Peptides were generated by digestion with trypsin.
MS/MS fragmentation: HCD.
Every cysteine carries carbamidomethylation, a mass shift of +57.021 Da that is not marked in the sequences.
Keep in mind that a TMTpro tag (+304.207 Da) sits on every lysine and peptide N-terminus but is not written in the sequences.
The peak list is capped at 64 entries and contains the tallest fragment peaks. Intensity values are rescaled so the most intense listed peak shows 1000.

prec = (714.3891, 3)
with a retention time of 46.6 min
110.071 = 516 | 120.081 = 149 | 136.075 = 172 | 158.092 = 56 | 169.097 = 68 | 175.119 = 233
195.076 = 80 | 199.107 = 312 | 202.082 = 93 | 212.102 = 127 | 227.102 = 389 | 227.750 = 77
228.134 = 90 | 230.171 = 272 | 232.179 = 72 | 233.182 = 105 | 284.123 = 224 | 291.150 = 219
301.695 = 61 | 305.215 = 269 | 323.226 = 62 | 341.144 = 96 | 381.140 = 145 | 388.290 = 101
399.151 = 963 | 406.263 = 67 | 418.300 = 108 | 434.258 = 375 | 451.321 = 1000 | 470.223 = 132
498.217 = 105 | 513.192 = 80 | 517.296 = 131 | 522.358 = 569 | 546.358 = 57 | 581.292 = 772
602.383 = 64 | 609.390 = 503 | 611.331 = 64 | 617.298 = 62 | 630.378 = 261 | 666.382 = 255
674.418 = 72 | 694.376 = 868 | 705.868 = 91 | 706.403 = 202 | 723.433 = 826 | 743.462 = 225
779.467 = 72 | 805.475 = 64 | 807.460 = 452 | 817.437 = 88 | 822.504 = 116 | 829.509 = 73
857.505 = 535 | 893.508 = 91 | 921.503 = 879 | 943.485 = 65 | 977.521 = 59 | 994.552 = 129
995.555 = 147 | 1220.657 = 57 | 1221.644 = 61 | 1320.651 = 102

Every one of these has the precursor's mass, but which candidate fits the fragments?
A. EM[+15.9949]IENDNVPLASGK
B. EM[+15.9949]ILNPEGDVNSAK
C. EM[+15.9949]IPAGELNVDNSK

Answer: B
The counts of b and y ions that match are 4 for A, 12 for B and 4 for C.

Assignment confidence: 90%
Fragment assignments: y1 (451.321); y2 (522.358); y3 (609.390); y4 (723.433); y5 (822.504); y7 (994.552); y9 (1220.657); b1 (434.258); b2 (581.292); b3 (694.376); b4 (807.460); b5 (921.503); y4-NH3 (706.403); y5-NH3 (805.475); y7-NH3 (977.521); b2-CH4SO (517.296); b3-CH4SO (630.378); b4-CH4SO (743.462); b5-CH4SO (857.505); a1 (406.263); a3 (666.382); a4 (779.467); a5 (893.508); PE-CO internal (199.107); NS internal (202.082); NP internal (212.102); PE internal (227.102); LN internal (228.134); PEG internal (284.123); NPE internal (341.144); PEGD internal (399.151); PEGDV internal (498.217); intact tag (305.215); y7 iso1 (995.555)